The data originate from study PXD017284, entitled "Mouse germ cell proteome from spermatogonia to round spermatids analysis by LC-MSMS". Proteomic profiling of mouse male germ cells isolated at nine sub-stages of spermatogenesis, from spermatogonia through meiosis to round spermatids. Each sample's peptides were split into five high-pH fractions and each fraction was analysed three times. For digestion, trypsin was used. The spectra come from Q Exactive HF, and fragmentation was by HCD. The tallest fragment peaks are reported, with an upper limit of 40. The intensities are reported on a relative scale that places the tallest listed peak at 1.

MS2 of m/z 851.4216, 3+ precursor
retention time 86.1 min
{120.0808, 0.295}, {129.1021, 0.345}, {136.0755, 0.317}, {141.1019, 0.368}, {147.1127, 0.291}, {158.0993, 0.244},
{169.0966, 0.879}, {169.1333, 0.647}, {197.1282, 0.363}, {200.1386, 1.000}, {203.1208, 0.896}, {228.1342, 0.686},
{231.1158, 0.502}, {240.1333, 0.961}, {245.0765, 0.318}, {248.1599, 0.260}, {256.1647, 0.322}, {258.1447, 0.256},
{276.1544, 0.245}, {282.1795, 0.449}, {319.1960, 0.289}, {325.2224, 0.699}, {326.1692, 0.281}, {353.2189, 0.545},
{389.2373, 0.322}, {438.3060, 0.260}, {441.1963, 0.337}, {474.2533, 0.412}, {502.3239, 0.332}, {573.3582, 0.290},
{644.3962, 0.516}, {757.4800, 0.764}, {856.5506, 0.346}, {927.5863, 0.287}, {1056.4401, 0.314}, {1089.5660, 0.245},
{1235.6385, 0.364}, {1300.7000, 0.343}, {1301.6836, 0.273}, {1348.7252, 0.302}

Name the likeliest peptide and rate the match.
MVYSTC(cam)SLNPVEDEAVIAALLEK
Reliability: high, 99%

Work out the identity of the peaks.
y1 147.1127, y2 276.1544, y3 389.2373, y4 502.3239, y5 573.3582, y6 644.3962, y7 757.4800, y8 856.5506, y9 927.5863, y12 1300.7000, b2 231.1158, b9 1056.4401, y1-H2O 129.1021, y2-H2O 258.1447, a2 203.1208, internal IAA 256.1647, internal PVE 326.1692, internal PVED 441.1963, immonium Y 136.0755

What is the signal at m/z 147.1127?
m/z 147.1127 = y1; the last residue (K), charge 1+.

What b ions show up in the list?
b2 and b9.

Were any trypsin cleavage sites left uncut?
No missed cleavages.

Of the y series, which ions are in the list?
y1, y2, y3, y4, y5, y6, y7, y8, y9 and y12.